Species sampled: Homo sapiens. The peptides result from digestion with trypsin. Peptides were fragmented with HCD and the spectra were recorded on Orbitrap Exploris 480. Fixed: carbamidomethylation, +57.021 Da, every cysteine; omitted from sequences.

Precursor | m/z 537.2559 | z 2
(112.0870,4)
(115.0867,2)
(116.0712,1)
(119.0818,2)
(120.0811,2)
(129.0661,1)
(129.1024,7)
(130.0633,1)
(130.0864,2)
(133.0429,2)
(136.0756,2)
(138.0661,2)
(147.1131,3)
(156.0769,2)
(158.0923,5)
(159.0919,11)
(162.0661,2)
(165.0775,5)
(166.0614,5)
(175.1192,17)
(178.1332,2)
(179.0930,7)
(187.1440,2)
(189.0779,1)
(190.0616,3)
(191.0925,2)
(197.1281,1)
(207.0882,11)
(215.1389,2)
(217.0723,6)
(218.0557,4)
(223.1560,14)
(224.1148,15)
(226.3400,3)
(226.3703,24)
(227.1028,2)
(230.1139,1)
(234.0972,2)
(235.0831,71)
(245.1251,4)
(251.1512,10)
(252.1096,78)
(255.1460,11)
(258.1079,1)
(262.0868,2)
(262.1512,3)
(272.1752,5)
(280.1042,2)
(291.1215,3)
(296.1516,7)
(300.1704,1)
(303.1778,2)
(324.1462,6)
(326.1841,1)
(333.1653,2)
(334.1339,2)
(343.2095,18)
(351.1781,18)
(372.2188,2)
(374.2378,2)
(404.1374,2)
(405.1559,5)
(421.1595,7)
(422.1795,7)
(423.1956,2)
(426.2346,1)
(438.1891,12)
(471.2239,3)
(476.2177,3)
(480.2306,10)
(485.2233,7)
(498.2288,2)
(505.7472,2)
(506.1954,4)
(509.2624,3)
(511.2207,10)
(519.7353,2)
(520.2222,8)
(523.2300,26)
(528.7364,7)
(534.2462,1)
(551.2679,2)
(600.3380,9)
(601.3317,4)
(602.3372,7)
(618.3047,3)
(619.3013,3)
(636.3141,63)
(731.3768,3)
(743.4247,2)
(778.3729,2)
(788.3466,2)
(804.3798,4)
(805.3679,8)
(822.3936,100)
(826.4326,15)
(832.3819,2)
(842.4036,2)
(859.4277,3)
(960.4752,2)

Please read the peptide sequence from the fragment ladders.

Precursor (2+) at m/z 537.2559: neutral mass 1072.497 Da.

Reading the y ions from the C-terminus, with water plus a proton (19.018) as the start:
y1 175.1192: +156.1014 = R
y2 262.1512: +87.0320 = S
y3 422.1795: +160.0283 = C(+57.02)
y4 523.2300: +101.0505 = T
y5 636.3141: +113.0841 = L/I
y6 822.3936: +186.0795 = W
Last y ion to MH+: 251.11 = tentatively H + N, order unknown

Reading from the N-terminal end, the b series starts at a proton (1.007):
b2 252.1096: +251.1023 = tentatively H + N, order unknown
b3 438.1891: +186.0795 = W
b4 551.2679: +113.0788 = L/I

These steps get as far as <gap 251.1023>WLTCSR, leaving the gaps open. Read L as L or I.

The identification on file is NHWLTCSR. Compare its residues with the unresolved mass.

NH weighs 251.102, for the gap of 251.1023.
The peptide's calculated mass is 1072.487 Da.

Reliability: probable, 90%
Peak identities:
175.1192 → y1
262.1512 → y2
422.1795 → y3
523.2300 → y4
636.3141 → y5
822.3936 → y6
480.2306 → y7++
252.1096 → b2
438.1891 → b3
551.2679 → b4
158.0923 → y1-NH3
245.1251 → y2-NH3
405.1559 → y3-NH3
618.3047 → y5-H2O
804.3798 → y6-H2O
805.3679 → y6-NH3
471.2239 → y7-H2O++
234.0972 → b2-H2O
235.0831 → b2-NH3
421.1595 → b3-NH3
534.2462 → b4-NH3
224.1148 → a2
528.7364 → prec-NH3++
187.1440 → LT-CO internal
197.1281 → LT-H2O internal
215.1389 → LT internal
262.0868 → TC internal
272.1752 → WL-CO internal
296.1516 → HW-CO internal
300.1704 → WL internal
324.1462 → HW internal
112.0870 → imm R-NH3
133.0429 → imm C(cam)
159.0919 → imm W